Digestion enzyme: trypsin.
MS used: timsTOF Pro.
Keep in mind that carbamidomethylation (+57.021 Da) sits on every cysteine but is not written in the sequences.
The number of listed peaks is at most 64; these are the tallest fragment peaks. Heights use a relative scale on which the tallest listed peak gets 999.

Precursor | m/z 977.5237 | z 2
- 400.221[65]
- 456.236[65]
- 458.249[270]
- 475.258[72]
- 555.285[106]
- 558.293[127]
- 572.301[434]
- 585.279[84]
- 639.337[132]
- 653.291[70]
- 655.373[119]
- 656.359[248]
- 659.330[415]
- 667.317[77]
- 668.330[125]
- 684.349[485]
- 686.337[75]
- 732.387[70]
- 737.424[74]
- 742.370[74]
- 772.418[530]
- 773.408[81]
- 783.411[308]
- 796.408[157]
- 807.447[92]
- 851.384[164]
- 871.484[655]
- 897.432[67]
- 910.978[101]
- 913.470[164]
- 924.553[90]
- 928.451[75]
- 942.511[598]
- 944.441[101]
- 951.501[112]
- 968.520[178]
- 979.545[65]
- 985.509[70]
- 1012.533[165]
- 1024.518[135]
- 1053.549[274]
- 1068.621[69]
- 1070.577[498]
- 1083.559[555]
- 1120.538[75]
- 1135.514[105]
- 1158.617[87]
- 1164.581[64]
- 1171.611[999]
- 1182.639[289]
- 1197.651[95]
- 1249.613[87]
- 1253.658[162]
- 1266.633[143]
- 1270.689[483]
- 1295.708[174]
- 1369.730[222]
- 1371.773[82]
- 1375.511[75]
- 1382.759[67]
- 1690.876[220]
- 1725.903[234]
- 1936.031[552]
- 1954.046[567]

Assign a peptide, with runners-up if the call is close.
VELDQVVTQAVLSNPDVK (confidence 99%)

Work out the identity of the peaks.
458.249 = y4, 572.301 = y5, 659.330 = y6, 772.418 = y7, 871.484 = y8, 942.511 = y9, 1070.577 = y10, 1171.611 = y11, 1270.689 = y12, 1369.730 = y13, 1725.903 = y16, 585.279 = b5, 684.349 = b6, 783.411 = b7, 1012.533 = b9, 1083.559 = b10, 1182.639 = b11, 1295.708 = b12, 1382.759 = b13, 555.285 = y5-NH3, 1053.549 = y10-NH3, 1253.658 = y12-NH3, 667.317 = b6-NH3, 1690.876 = b16-H2O, 656.359 = a6, 968.520 = precursor-H2O++

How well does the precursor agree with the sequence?
A theoretical m/z of 977.5282 puts the error at -4.6 ppm.

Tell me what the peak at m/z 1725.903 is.
m/z 1725.903 is assigned as y16, that is, the last 16 residues (LDQVVTQAVLSNPDVK), charge 1+.